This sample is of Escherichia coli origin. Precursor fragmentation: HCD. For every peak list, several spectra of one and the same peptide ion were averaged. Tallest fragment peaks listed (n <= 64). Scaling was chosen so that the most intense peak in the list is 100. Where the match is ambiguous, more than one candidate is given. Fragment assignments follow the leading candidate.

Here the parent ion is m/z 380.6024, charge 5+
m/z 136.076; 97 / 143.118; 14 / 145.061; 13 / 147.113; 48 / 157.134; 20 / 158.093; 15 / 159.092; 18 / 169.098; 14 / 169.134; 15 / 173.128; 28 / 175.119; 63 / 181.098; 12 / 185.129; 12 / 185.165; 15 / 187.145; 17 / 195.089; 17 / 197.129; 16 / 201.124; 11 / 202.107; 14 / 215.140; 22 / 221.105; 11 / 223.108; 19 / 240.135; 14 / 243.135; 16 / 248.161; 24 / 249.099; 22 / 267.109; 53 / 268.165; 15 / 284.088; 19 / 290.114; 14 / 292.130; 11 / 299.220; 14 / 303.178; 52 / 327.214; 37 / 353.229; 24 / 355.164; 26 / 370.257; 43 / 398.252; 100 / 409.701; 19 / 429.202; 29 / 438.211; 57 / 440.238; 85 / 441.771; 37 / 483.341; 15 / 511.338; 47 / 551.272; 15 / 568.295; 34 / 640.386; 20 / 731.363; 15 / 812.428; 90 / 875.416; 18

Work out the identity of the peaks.
175.119 y1+ | 303.178 y3+ | 440.238 y4+ | 568.295 y5+ | 731.363 y6+ | 409.701 y7++ | 875.416 y8+ | 438.211 y8++ | 327.214 b3+ | 398.252 b4+ | 511.338 b5+ | 812.428 b8+ | 158.093 y1-NH3+ | 551.272 y5-NH3+ | 429.202 y8-H2O++ | 299.220 a3+ | 370.257 a4+ | 483.341 a5+ | 145.061 int. GS | 157.134 int. AL-CO | 185.129 int. AL | 195.089 int. HG | 215.140 int. LE-CO | 243.135 int. LE | 292.130 int. YQ | 136.076 Imm-Y

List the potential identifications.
{"RVAALEGDVLGSYQHGAR": "confident"}

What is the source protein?
Elongation factor Ts (tsf, P0A6P1), residues 134 to 151.

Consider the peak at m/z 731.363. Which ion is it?
What appears at m/z 731.363 is y6+, namely the last 6 residues (YQHGAR), charge 1+.